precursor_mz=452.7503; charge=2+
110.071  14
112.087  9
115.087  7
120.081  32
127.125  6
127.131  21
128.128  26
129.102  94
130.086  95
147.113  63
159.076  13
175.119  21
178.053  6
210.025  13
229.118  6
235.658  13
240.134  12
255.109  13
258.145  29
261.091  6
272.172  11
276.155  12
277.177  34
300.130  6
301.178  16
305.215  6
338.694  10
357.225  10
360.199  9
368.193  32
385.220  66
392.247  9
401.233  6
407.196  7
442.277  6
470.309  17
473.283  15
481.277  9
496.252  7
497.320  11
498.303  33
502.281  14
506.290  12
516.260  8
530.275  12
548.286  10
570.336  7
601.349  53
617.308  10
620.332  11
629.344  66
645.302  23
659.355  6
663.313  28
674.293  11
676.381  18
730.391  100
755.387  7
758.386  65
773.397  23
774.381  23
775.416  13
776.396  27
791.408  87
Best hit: IDRIMEK
Estimated confidence: 80%
Lower-ranked matches: IDRLMEK, probability 15%
Fragment matches (top candidate): {"y1": 147.113, "y2": 276.155, "y3": 407.196, "y5": 676.381, "y5++": 338.694, "y6": 791.408, "b2": 229.118, "b3": 385.220, "b4": 498.303, "b5": 629.344, "b6": 758.386, "y1-H2O": 129.102, "y1-NH3": 130.086, "y2-H2O": 258.145, "y5-NH3": 659.355, "y6-H2O": 773.397, "y6-NH3": 774.381, "b3-NH3": 368.193, "b4-NH3": 481.277, "a3": 357.225, "a4": 470.309, "a5": 601.349, "a6": 730.391, "ME internal": 261.091, "RIM internal": 401.233, "DRIM internal": 516.260, "RIME internal": 530.275, "imm(R-NH3)": 112.087}

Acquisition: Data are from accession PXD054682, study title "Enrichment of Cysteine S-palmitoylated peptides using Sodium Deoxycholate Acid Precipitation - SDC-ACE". Species listed for the study: Acyrthosiphon pisum and Mus musculus. The sample: material: tissue membrane protein fraction (pooled TMT mix of six tissues); tmt channels: kidney, heart, brain, liver, brown adipose tissue, white adipose tissue (2 replicates each), tissue mixture; extract: SDC-ACE enriched de-palmitoylated peptides; method: TMTpro labelling, high pH RP fractionation, Orbitrap Exploris 480, HCD; fraction: high pH fraction 02. The digest was prepared with trypsin. Fragmentation was carried out by HCD.